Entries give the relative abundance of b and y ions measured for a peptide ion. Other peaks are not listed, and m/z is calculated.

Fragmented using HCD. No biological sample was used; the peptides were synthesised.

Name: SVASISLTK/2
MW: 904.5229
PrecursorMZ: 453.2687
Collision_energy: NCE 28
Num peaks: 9
147.113 1 y1
187.108 31 b2
248.160 5 y2
258.145 4 b3
361.245 3 y3
448.277 8 y4
561.361 6 y5
648.393 20 y6
719.430 100 y7

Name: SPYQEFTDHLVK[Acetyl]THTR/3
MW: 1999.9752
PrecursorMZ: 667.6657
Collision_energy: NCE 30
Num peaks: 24
175.119 19 y1
185.092 58 b2
207.116 4 y3²⁺
276.167 6 y2
348.155 26 b3
413.226 19 y3
476.214 16 b4
514.273 39 y4
517.299 35 y8²⁺
553.233 28 b9²⁺
574.812 6 y9²⁺
605.257 9 b5
609.775 7 b10²⁺
625.336 28 y10²⁺
684.379 70 y5
698.870 58 y11²⁺
763.392 90 y12²⁺
783.447 88 y6
827.421 67 y13²⁺
896.531 38 y7
908.952 100 y14²⁺
968.400 9 b8
1033.590 19 y8
1148.617 7 y9

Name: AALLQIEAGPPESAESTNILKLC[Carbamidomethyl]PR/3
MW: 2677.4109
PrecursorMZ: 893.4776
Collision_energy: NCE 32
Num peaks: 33
143.081 9 b2
175.119 6 y1
256.166 88 b3
272.172 17 y2
369.250 26 b4
432.202 31 y3
497.308 24 b5
545.286 23 y4
601.340 3 y10²⁺
610.392 7 b6
665.861 2 y11²⁺
673.381 26 y5
739.435 4 b7
744.896 7 y13²⁺
786.465 19 y6
809.417 3 y14²⁺
857.943 17 y15²⁺
867.493 4 b9
899.549 6 y7
906.470 100 y16²⁺
934.980 43 y17²⁺
970.499 21 y18²⁺
1013.592 9 y8
1035.020 19 y19²⁺
1091.562 11 y20²⁺
1114.640 10 y9
1155.592 3 y21²⁺
1201.672 21 y10
1330.715 18 y11
1401.752 10 y12
1488.784 12 y13
1617.827 5 y14
1714.879 11 y15

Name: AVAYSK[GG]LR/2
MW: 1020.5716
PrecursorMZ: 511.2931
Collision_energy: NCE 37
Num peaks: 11
171.113 42 b2
175.119 17 y1
242.150 9 b3
288.203 6 y2
309.190 1 y4²⁺
390.722 3 y5²⁺
530.341 9 y3
617.373 56 y4
780.436 43 y5
851.473 100 y6
950.542 2 y7

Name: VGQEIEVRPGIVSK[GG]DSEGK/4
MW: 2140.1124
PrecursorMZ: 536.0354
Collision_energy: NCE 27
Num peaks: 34
147.113 7 y1
157.097 30 b2
204.134 26 y2
285.156 22 b3
333.177 4 y3
389.190 9 y6²⁺
414.198 13 b4
420.209 24 y4
432.707 37 y7²⁺
456.251 4 b8²⁺
482.241 25 y8²⁺
495.939 9 y13³⁺
527.282 10 b5
533.288 15 b10²⁺
535.236 46 y5
538.953 12 y14³⁺
576.648 15 y15³⁺
589.830 29 b11²⁺
615.820 12 y11²⁺
619.662 9 y16³⁺
639.364 7 b12²⁺
662.348 24 y17³⁺
681.355 23 y18³⁺
682.880 3 b13²⁺
693.870 17 y12²⁺
743.405 41 y13²⁺
777.374 17 y6
807.926 100 y14²⁺
864.468 85 y15²⁺
911.495 8 b8
928.989 93 y16²⁺
963.474 10 y8
1178.653 5 b11
1230.632 3 y11

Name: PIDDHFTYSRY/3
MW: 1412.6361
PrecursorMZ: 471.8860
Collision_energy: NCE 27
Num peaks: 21
182.081 3 y1
211.144 8 b2
289.632 29 b5²⁺
326.171 5 b3
338.182 2 y2
345.166 1 y5²⁺
363.166 14 b6²⁺
413.690 8 b7²⁺
418.701 3 y6²⁺
425.214 16 y3
441.198 12 b4
487.230 19 y7²⁺
544.743 18 y8²⁺
578.257 47 b5
588.278 50 y4
602.257 76 y9²⁺
658.799 100 y10²⁺
689.325 97 y5
836.394 40 y6
973.453 2 y7
1088.480 1 y8

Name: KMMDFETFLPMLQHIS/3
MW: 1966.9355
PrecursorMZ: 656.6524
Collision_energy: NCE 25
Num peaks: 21
106.050 5 y1
110.071 2 H immonium
219.134 7 y2
299.171 2 y5²⁺
356.193 7 y3
413.218 90 y7²⁺
442.188 4 b7²⁺
469.760 10 y8²⁺
484.251 4 y4
515.722 5 b8²⁺
543.294 2 y9²⁺
572.264 7 b9²⁺
597.336 7 y5
620.791 3 b10²⁺
728.376 7 y6
782.321 4 b6
825.429 100 y7
883.369 16 b7
938.513 4 y8
1030.437 44 b8
1143.521 24 b9

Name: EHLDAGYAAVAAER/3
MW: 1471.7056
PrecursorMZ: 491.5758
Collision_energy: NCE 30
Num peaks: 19
175.119 12 y1
267.109 4 b2
273.156 6 y5²⁺
304.162 5 y2
375.199 31 y3
380.193 5 b3
393.674 5 b7²⁺
429.193 10 b8²⁺
446.236 100 y4
464.712 4 b9²⁺
495.220 3 b4
545.304 52 y5
566.257 6 b5
616.341 40 y6
623.278 30 b6
687.378 14 y7
786.342 33 b7
857.379 26 b8
928.416 22 b9

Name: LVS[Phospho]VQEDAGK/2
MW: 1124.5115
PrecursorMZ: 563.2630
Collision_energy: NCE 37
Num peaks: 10
147.113 33 y1
204.134 65 y2
213.160 41 b2
275.171 100 y3
380.158 8 b3
390.198 74 y4
519.241 59 y5
647.299 66 y6
746.368 26 y7
913.366 16 y8

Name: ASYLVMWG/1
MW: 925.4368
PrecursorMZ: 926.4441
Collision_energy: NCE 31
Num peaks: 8
159.076 2 b2
262.119 27 y2
322.140 79 b3
393.159 9 y3
435.224 100 b4
534.292 40 b5
665.333 8 b6
851.412 8 b7